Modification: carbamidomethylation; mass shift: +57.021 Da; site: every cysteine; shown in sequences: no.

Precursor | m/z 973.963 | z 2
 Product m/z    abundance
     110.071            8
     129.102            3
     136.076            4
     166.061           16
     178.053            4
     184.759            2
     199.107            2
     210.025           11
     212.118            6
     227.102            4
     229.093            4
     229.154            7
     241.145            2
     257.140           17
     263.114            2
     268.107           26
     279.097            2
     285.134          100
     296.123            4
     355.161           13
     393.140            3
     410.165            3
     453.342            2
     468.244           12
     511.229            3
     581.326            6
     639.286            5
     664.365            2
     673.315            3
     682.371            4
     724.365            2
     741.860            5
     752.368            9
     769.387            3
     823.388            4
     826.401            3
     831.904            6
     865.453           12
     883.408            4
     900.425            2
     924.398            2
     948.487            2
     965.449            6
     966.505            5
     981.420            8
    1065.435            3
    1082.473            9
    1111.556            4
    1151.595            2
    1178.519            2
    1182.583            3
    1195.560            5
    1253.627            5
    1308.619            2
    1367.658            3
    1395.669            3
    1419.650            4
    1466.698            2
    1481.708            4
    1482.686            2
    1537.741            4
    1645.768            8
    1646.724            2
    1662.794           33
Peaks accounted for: 296.12: y2 | 410.17: y3 | 924.40: y8 | 981.42: y9 | 1082.47: y10 | 1195.56: y11 | 1308.62: y12 | 1662.79: y15 | 831.90: y15++ | 900.43: y16++ | 285.13: b2 | 511.23: b4 | 639.29: b5 | 752.37: b6 | 865.45: b7 | 966.51: b8 | 1395.67: b12 | 1537.74: b14 | 769.39: b14++ | 826.40: b15++ | 279.10: y2-NH3 | 393.14: y3-NH3 | 1065.44: y10-NH3 | 1178.52: y11-NH3 | 1419.65: y13-NH3 | 1645.77: y15-NH3 | 823.39: y15-NH3++ | 948.49: b8-H2O | 257.14: a2 | 965.45: parent-NH3++ | 199.11: int. PE-CO | 227.10: int. PE | 229.09: int. NN | 355.16: int. PEQ | 468.24: int. PEQL | 581.33: int. PEQLI | 682.37: int. PEQLIT | 110.07: imm. H | 136.08: imm. Y
Candidate peptides:
- FHPEQLITGKEDAANNY [secure]
Chemical formula: C86H127N23O29; Share of listed intensity explained: 72%; Bond coverage: 11 of 16; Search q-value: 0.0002; Precursor neutral mass: 1945.911 Da; Order taken from the database: P3-E4, K10-D12, N16-Y17

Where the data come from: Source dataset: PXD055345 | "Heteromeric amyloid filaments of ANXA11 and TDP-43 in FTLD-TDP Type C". Species: Homo sapiens. Sample details: material: prefrontal cortex, sarkosyl-insoluble filament extract; clinical group: FTLD-TDP type C; extract: sarkosyl-insoluble, chymotrypsin digest; fraction: 4. The proteins had been digested by chymotrypsin. Fragment spectra were generated by HCD and measured on Q Exactive Plus.